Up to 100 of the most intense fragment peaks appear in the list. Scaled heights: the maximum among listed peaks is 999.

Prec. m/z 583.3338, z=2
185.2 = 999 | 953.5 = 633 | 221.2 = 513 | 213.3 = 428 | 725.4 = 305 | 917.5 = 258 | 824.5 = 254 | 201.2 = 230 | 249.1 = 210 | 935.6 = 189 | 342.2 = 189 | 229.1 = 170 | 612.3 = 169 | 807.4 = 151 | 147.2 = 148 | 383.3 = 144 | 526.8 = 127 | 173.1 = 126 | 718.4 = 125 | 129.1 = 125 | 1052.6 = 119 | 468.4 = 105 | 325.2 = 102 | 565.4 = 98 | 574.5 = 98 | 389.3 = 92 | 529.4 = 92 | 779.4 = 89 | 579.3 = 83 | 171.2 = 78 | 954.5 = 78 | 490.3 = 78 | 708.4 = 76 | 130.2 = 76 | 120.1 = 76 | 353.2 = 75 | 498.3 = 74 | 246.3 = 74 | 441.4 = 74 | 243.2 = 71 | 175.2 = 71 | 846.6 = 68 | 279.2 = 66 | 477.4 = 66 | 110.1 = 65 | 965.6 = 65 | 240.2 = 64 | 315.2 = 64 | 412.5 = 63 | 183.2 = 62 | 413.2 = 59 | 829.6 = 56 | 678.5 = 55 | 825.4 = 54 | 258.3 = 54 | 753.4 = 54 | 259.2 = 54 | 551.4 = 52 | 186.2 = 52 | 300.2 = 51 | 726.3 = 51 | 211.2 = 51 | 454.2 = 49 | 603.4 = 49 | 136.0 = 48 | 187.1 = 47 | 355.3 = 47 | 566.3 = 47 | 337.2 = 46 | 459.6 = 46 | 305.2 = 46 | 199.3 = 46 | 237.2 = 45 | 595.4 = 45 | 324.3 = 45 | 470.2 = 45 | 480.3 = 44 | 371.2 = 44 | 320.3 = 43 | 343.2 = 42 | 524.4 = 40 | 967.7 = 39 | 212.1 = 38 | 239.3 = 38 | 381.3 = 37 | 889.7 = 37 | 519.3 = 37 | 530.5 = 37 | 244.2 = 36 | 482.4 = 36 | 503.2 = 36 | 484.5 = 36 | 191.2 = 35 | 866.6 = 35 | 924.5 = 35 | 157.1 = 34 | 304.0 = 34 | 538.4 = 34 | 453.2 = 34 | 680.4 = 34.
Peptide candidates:
1. IVEVLNDHVK [0.99]
Mods: none
Molecular formula: C52H88N14O16
Monoisotopic mass: 1164.6503 Da
Error: +2.4 ppm
Bonds covered: 9 of 9
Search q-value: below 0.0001
Residues the ladder does not order: none
Annotation: 110.1 Imm-H, 129.1 y_1-H2O, 147.2 y_1, 185.2 a_2, 213.3 b_2, 229.1 y_2-NH3, 246.3 y_2, 324.3 b_3-H2O, 325.2 b_3-NH3, 342.2 b_3, 383.3 y_3, 441.4 b_4, 468.4 y_8-H2O++, 480.3 y_4-H2O, 498.3 y_4, 526.8 y_9++, 574.5 precursor-H2O++, 612.3 y_5, 708.4 y_6-NH3, 725.4 y_6, 726.3 y_6 13C, 807.4 y_7-NH3, 824.5 y_7, 825.4 y_7 13C, 935.6 y_8-H2O, 953.5 y_8, 954.5 y_8 13C, 1052.6 y_9

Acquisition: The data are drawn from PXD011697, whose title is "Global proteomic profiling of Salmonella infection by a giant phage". Material from Salmonella phage SPN3US was analysed. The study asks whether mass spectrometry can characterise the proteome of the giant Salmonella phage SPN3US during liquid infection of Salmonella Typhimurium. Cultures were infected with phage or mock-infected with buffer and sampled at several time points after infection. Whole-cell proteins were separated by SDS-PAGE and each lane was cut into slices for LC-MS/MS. Experimental condition: material: cells; medium: M9CA medium with glucose. Proteolytic enzyme: trypsin. Note that the instrument was Orbitrap Fusion Lumos. Low-resolution MS/MS; allow 0.5 m/z on fragment masses.